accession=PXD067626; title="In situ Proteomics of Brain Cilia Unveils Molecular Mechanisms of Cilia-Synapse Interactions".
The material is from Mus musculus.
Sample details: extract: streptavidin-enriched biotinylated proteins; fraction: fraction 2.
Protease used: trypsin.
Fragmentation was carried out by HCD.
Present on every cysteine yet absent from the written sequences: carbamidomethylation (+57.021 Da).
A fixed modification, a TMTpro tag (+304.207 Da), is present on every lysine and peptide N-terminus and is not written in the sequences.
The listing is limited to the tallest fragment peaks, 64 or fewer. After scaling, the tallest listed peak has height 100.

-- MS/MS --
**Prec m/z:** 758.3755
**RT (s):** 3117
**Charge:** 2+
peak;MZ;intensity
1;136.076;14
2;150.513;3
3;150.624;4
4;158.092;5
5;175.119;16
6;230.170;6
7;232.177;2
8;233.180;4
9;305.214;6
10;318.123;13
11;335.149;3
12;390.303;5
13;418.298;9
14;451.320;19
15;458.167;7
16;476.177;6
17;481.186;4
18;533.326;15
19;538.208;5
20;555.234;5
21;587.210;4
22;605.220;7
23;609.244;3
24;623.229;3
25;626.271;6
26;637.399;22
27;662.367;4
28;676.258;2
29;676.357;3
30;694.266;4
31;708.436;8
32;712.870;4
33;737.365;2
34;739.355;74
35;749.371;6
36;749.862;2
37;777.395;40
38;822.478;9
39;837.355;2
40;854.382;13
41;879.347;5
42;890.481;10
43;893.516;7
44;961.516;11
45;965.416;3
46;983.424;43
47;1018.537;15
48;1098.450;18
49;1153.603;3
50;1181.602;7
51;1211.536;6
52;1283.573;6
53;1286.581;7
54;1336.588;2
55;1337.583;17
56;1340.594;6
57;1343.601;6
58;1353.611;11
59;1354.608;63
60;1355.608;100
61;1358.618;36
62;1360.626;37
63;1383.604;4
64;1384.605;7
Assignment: LDEDLAGYCR
Estimated confidence: 0.99
Modifications: only the fixed ones
Chemical formula: C58[13C]7H103N15[15N]2O22S
Error: +0.3 ppm
Share of listed intensity explained: 45%
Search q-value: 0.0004
Protein: 2',3'-cyclic-nucleotide 3'-phosphodiesterase (Cnp, P16330)
Position in protein: 103-112
Taxon: Mus musculus
Neutral mass: 1514.736 Da
Order not fixed by the main ion series: none
Explained peaks:
739.355,y(6)+
983.424,y(8)+
777.395,b(4)+
1098.450,y(9)+
175.119,y(1)+
533.326,b(2)+
1018.537,b(7)+
136.076,imm(Y)
854.382,y(7)+
318.123,y(2)-NH3+
961.516,b(6)+
890.481,b(5)+
418.298,b(1)+
1181.602,b(8)+
626.271,y(5)+
305.214,intact tag
749.371,parent-H2O++
555.234,y(4)+
158.092,y(1)-NH3+
538.208,y(4)-NH3+
390.303,a(1)+
662.367,b(3)+
481.186,y(3)-NH3+
609.244,y(5)-NH3+
335.149,y(2)+
1153.603,a(8)+
965.416,y(8)-H2O+
749.862,parent-NH3++
837.355,y(7)-NH3+